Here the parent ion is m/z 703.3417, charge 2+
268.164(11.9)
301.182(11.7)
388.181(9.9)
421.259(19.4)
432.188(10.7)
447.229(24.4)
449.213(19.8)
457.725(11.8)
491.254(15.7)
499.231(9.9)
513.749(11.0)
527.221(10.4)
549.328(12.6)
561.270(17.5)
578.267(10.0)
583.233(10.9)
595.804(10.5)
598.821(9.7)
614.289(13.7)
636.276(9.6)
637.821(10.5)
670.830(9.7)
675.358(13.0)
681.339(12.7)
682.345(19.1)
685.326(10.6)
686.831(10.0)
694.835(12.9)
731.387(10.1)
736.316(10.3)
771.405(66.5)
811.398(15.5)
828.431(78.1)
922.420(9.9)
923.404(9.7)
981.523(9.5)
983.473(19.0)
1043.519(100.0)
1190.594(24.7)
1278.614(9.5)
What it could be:
  (cam)-ASFSQGPINSANR (0.70)
Peak identities:
int GPI 268.164
b4-H2O 432.188
y4 447.229
y10-NH3++ 513.749
y5 561.270
b5 578.267
y11++ 595.804
prec-NH3++ 694.835
y7 771.405
y8-NH3 811.398
y8 828.431
y10 1043.519
y11 1190.594

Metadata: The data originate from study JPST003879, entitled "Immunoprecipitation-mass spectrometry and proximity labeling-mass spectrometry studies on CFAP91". The sample was taken from Mus musculus. Conditions of this sample: method: nanoLC-MS/MS, timsTOF Pro. The proteins underwent trypsin digestion.